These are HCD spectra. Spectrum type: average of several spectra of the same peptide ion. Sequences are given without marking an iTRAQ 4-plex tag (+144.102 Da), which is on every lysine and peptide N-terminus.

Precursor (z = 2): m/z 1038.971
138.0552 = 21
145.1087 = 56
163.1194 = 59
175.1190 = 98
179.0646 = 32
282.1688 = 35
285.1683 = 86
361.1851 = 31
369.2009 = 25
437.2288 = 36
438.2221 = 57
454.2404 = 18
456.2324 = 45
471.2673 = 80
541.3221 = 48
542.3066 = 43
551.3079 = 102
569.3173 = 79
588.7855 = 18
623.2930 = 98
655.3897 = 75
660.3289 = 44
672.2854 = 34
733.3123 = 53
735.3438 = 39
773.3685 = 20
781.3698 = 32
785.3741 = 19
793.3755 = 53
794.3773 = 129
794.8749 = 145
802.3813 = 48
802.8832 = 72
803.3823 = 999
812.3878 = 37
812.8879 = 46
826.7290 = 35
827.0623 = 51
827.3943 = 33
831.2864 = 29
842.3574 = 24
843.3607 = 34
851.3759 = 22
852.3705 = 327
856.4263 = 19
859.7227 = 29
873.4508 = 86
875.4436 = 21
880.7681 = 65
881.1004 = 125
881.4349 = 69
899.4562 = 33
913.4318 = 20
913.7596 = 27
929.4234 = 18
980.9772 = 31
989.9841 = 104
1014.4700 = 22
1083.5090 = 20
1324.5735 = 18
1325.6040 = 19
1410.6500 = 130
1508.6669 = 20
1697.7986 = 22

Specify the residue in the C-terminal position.
It is arginine (R).

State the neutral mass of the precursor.
2075.927 Da, calculated as (m/z − 1.00728) × 2.

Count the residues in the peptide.
17 amino acid residues.

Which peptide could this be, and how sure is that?
#1 HSSLPTES(ph)DEDIAPAQR | 90%
#2 HSSLPT(ph)ESDEDIAPAQR | 10%
The peaks do not settle the modification site.

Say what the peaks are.
  145.11 whole tag
  175.12 y1
  282.17 b1
  285.17 y2-H2O
  369.20 b2
  438.22 b3-H2O
  454.24 y4-NH3
  456.23 b3
  471.27 y4
  541.32 a4
  542.31 y5
  551.31 b4-H2O
  569.32 b4
  655.39 y6
  803.38 b14-H3PO4^2+
  843.36 b14-H2O^2+
  852.37 b14^2+
  899.46 y8
  989.98 prec-H3PO4^2+
  1083.51 y10-H3PO4
  1324.57 b11-H3PO4
  1410.65 y13-H3PO4
  1697.80 y16-H3PO4

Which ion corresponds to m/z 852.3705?
The peak at m/z 852.3705 belongs to b14^2+, i.e. the first 14 residues (HSSLPTESDEDIAP), charge 2+.

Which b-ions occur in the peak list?
b1, b2, b3, b4 and b14.

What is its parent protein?
AP-3 complex subunit delta-1 (Ap3d1, O54774), residues 753 to 769.

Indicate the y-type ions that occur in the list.
y1, y4, y5, y6 and y8.